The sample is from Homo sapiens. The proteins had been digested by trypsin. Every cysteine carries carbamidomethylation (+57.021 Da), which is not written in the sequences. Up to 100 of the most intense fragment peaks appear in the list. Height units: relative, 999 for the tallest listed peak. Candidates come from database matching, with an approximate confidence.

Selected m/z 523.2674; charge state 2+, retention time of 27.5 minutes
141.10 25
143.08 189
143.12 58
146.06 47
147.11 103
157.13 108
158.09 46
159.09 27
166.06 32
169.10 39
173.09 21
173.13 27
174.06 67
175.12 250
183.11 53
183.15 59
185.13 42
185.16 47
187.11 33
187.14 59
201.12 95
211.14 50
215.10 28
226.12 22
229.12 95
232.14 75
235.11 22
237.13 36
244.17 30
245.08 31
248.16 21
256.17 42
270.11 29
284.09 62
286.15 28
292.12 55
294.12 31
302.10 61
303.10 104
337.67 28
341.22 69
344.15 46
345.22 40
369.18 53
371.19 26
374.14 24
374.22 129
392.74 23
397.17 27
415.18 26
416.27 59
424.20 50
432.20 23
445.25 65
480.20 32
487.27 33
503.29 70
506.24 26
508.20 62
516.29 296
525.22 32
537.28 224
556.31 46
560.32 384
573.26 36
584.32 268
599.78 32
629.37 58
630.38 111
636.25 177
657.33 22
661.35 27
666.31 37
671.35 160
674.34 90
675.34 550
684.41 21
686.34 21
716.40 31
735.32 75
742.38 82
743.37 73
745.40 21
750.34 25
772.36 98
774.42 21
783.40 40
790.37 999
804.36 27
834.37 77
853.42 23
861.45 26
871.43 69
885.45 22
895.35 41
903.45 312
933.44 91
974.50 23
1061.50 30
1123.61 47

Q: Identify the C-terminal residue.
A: R (arginine).

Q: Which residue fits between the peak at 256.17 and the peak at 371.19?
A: The match is aspartate (D): gap 115.02, residue mass 115.03.

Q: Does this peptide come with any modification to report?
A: No.

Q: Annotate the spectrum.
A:
175.12 → y1+ +R
232.14 → y2+ +G
345.22 → y3+ +L
503.29 → y5+ +SA
560.32 → y6+ +G
675.34 → y7+ +D
790.37 → y8+ +D
903.45 → y9+ +L
974.50 → y10+ +A
143.08 → b2+ +AA
256.17 → b3+ +L
371.19 → b4+ +D
158.09 → y1-NH3+
657.33 → y7-H2O+
772.36 → y8-H2O+
157.13 → internal AL-CO
185.13 → internal AL
201.12 → internal LD-CO
229.12 → internal LD
344.15 → internal LDD

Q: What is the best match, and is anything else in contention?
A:
1) AALDDGSALGR | 99%

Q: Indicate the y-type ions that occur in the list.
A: y1, y2, y3, y5, y6, y7, y8, y9 and y10.

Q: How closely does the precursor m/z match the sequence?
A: The theoretical value, m/z 523.2673, yields a relative error of +0.2 ppm.

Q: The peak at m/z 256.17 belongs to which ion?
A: m/z 256.17 corresponds to b3+, i.e. the first 3 residues (AAL), charge 1+.

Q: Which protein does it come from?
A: Thymidine phosphorylase (TYMP, P19971), residues 332 to 342.